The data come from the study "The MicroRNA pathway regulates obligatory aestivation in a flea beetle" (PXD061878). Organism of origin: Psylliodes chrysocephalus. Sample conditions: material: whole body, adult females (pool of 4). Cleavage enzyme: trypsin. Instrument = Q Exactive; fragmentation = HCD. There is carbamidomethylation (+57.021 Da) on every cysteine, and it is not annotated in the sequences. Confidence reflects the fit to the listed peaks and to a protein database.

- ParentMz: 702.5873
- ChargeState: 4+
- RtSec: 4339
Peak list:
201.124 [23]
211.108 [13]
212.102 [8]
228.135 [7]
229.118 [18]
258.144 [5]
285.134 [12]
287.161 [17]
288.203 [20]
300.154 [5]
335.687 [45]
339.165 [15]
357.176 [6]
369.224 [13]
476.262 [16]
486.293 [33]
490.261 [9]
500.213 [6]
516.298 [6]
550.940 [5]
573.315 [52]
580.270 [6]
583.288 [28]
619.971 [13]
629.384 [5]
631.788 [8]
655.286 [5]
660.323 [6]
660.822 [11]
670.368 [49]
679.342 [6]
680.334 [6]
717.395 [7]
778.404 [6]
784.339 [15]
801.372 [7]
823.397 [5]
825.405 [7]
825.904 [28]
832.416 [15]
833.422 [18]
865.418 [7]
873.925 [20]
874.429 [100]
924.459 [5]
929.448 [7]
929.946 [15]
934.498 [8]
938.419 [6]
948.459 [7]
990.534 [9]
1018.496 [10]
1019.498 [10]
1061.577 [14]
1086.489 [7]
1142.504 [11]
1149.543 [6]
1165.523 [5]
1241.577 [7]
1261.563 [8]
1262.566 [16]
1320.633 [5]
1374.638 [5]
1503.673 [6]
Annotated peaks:
476.262,y(4)
573.315,y(5)
287.161,y(5)^2
670.368,y(6)
335.687,y(6)^2
948.459,y(8)
229.118,b(2)
300.154,b(3)
1149.543,b(10)
1374.638,b(12)
211.108,b(2)-H2O
201.124,a(2)
Leading candidate: LDATADFVCRPQWGEIDYPPPFGR [high]
Chemical formula: C128H183N33O37S; Error: +1.0 ppm; Cleavages seen: 8 of 23; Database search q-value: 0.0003; Source protein: ATP-citrate synthase (PSYICH_LOCUS3022, A0A9P0CK62); Taxon: Psylliodes chrysocephalus; Precursor neutral mass: 2806.320 Da; Residues the ladder does not order: L1-D2, T4-R10, P11-Q12, W13-I16, D17-Y18, P21-R24